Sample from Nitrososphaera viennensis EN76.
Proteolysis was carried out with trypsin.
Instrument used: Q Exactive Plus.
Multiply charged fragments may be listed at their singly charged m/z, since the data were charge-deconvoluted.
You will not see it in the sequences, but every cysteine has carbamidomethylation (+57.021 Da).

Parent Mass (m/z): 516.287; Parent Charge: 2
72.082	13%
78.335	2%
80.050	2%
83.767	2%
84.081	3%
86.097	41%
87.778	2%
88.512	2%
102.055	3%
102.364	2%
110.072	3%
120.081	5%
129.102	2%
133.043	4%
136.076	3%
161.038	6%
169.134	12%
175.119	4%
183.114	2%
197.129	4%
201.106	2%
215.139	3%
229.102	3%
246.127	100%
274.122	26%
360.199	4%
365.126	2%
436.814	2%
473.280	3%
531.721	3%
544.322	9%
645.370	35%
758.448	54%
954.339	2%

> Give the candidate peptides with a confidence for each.
1. CILTALGQR - 99%

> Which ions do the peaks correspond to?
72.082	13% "unknown"
78.335	2% "unknown"
80.050	2% "unknown"
83.767	2% "unknown"
84.081	3% "unknown"
86.097	41% "imm(L/I)"
87.778	2% "unknown"
88.512	2% "unknown"
102.055	3% "unknown"
102.364	2% "unknown"
110.072	3% "unknown"
120.081	5% "unknown"
129.102	2% "unknown"
133.043	4% "a1"
136.076	3% "unknown"
161.038	6% "unknown"
169.134	12% "unknown"
175.119	4% "y1"
183.114	2% "unknown"
197.129	4% "int. LT-H2O"
201.106	2% "unknown"
215.139	3% "int. LT"
229.102	3% "unknown"
246.127	100% "a2"
274.122	26% "b2"
360.199	4% "y3"
365.126	2% "unknown"
436.814	2% "unknown"
473.280	3% "y4"
531.721	3% "unknown"
544.322	9% "y5"
645.370	35% "y6"
758.448	54% "y7"
954.339	2% "unknown"

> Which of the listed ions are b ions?
b2.